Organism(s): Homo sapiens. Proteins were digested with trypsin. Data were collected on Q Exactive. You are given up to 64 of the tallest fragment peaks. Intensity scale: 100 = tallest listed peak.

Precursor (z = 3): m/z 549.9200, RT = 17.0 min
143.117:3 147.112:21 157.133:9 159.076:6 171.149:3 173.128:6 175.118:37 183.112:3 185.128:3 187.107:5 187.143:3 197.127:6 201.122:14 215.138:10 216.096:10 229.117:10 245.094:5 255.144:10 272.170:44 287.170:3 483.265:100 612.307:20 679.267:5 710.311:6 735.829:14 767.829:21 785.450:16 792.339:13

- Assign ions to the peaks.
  {"y1": 175.118, "y2": 272.170, "y4": 483.265, "y5": 612.307, "y11++": 710.311, "y12++": 767.829, "b2": 229.117, "y2-NH3": 255.144, "y12-CH4SO++": 735.829, "a2": 201.122, "internal PM[+15.9949]": 245.094}

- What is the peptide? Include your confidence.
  {"LDN[+0.9840]RYQ[+0.9840]PM[+15.9949]EPNPR": "fairly confident, 90%", "LDN[+0.9840]RYQ[+0.9840]P[+15.9949]MEPNPR": "doubtful, 5%"}
Positional isomers that this scan does not fully resolve.

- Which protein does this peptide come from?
  Myeloperoxidase (MPO, P05164), residues 512 to 524.

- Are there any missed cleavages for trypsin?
  Missed cleavage count: 1; located after R4.

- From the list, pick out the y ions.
  y1, y2, y4, y5, y11 and y12.